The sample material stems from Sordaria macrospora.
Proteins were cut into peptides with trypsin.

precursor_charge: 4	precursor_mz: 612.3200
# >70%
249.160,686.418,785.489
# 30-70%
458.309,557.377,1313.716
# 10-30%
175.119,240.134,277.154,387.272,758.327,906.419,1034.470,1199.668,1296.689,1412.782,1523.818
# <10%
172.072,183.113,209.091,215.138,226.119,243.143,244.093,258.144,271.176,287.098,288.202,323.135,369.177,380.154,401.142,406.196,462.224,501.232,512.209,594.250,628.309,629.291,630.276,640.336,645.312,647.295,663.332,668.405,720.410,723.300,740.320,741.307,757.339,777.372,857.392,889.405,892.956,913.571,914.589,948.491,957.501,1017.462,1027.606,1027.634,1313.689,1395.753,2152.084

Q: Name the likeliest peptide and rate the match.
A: YLEKENEQVNGDNKVEVAVLR (very high, 99%)

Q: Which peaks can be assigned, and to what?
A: y1 175.119; y2 288.202; y3 387.272; y4 458.309; y5 557.377; y6 686.418; y7 785.489; y8 913.571; y9 1027.634; y11 1199.668; y12 1313.716; y13 1412.782; b2 277.154; b3 406.196; b5 663.332; b6 777.372; b7 906.419; b8 1034.470; y2-NH3 271.176; y6-H2O 668.405; y12-NH3 1296.689; y13-NH3 1395.753; y14-NH3 1523.818; y19-H2O 2152.084; b8-NH3 1017.462; a2 249.160; int. NG 172.072; int. EK-H2O 240.134; int. NK 243.143; int. EN 244.093; int. EK 258.144; int. NGD 287.098; int. NGDN 401.142; int. EKEN 501.232